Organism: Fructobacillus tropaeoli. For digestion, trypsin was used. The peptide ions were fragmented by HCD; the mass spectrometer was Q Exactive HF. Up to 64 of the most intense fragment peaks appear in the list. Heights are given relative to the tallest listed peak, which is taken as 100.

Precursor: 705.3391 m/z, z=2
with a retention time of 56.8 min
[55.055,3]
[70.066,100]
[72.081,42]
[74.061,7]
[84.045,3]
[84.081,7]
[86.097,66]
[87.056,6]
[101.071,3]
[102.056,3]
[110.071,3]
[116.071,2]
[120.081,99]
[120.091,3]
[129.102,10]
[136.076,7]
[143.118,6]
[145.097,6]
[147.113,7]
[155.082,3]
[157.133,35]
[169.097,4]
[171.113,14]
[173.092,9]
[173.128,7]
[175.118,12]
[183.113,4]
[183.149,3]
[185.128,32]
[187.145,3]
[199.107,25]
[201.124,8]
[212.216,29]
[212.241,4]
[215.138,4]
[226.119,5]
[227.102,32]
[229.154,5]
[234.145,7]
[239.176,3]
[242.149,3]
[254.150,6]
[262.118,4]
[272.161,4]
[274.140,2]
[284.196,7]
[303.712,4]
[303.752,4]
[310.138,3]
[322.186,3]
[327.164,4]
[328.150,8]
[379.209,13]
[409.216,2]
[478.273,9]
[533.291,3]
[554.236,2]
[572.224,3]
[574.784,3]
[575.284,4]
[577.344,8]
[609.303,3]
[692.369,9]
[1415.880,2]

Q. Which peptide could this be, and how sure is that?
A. GGFPETEDVVGFR (0.99)

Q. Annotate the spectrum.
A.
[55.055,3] ?
[70.066,100] Imm-P
[72.081,42] Imm-V
[74.061,7] Imm-T
[84.045,3] Imm-E-H2O
[84.081,7] ?
[86.097,66] ?
[87.056,6] a2
[101.071,3] ?
[102.056,3] Imm-E
[110.071,3] ?
[116.071,2] ?
[120.081,99] Imm-F
[120.091,3] ?
[129.102,10] ?
[136.076,7] ?
[143.118,6] ?
[145.097,6] ?
[147.113,7] ?
[155.082,3] ?
[157.133,35] ?
[169.097,4] ?
[171.113,14] ?
[173.092,9] ?
[173.128,7] ?
[175.118,12] y1
[183.113,4] ?
[183.149,3] ?
[185.128,32] ?
[187.145,3] ?
[199.107,25] internal PE-CO
[201.124,8] ?
[212.216,29] ?
[212.241,4] ?
[215.138,4] ?
[226.119,5] ?
[227.102,32] internal PE
[229.154,5] ?
[234.145,7] ?
[239.176,3] ?
[242.149,3] ?
[254.150,6] ?
[262.118,4] b3
[272.161,4] ?
[274.140,2] ?
[284.196,7] ?
[303.712,4] ?
[303.752,4] ?
[310.138,3] internal PET-H2O
[322.186,3] y2
[327.164,4] ?
[328.150,8] internal PET
[379.209,13] y3
[409.216,2] ?
[478.273,9] y4
[533.291,3] ?
[554.236,2] ?
[572.224,3] ?
[574.784,3] y10^2+
[575.284,4] y10^2+ 13C
[577.344,8] y5
[609.303,3] ?
[692.369,9] y6
[1415.880,2] ?